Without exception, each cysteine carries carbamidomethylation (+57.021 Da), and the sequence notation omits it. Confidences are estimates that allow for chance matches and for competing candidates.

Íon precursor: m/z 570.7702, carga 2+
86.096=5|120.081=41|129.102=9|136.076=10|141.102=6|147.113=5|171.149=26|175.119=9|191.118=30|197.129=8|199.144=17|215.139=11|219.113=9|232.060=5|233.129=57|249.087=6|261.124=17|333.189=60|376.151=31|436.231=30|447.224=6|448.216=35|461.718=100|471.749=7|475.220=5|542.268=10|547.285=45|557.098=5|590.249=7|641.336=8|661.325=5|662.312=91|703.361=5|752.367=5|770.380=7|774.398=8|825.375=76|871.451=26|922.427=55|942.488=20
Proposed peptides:
#1 FAPYDVN(deam)TGR (0.99)
Mods: deamidation on N7
Elemental formula: C51H73N13O17
Calculated monoisotopic mass: 1139.5247 Da
Mass error: +1.0 ppm
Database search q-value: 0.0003
Order not fixed by the main ion series: F1-A2, T8-G9
Assignments: 175.119 -> y1 | 333.189 -> y3 | 448.216 -> y4 | 547.285 -> y5 | 662.312 -> y6 | 825.375 -> y7 | 922.427 -> y8 | 461.718 -> y8^2+ | 219.113 -> b2 | 191.118 -> a2 | 233.129 -> internal-PY-28 | 261.124 -> internal-PY | 376.151 -> internal-PYD | 475.220 -> internal-PYDV | 590.249 -> internal-PYDVN(deam) | 120.081 -> imm. F | 136.076 -> imm. Y

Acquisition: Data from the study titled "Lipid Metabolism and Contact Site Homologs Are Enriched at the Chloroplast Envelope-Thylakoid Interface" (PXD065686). Sample: Lathyrus oleraceus. The sample: material: chloroplast membrane fraction; extract: sucrose gradient membrane fraction, in-gel tryptic digest. The digest was prepared with trypsin. Instrument: Orbitrap Eclipse.